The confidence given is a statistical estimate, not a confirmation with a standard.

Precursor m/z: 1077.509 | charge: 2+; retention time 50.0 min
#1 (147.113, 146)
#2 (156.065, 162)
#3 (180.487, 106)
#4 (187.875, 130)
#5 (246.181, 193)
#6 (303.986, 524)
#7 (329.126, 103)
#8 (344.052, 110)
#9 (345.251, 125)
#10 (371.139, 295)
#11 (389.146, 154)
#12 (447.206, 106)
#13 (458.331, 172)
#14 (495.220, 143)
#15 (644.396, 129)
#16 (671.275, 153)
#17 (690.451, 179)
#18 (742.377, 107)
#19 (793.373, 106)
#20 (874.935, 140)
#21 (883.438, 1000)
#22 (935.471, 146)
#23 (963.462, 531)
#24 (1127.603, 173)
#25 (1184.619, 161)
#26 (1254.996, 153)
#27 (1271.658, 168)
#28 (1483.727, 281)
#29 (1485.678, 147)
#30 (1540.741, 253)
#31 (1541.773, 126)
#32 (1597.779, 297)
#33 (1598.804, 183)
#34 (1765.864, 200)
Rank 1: EVC(cam)PAGGPDSGPNSGGAGELVVK
Match probability: 0.99
Chemical formula: C89H144N26O34S; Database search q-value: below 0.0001; Taxon: Bos taurus; Residues whose order the peaks leave open: E1-V2, P4-A5, P8-D9, P12-A17, G18-E19
Annotated peaks:
ion	m/z
y1	147.11
y2	246.18
internal-C(cam)PA	329.13
y3	345.25
b3-H2O	371.14
b3	389.15
y4	458.33
internal-PAGGPD	495.22
y6	644.40
b7	671.28
y16++	742.38
y20-NH3++	874.94
y20++	883.44
y21++	963.46
y12	1127.60
y13	1184.62
y14	1271.66
y16	1483.73
y17	1540.74
y18	1597.78
y20	1765.86

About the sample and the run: The sample analysed here came from Bos taurus. The sample: material: hypothalamic arcuate nucleus. The digest was prepared with trypsin. Mass spectrometer Q Exactive HF, fragmentation HCD.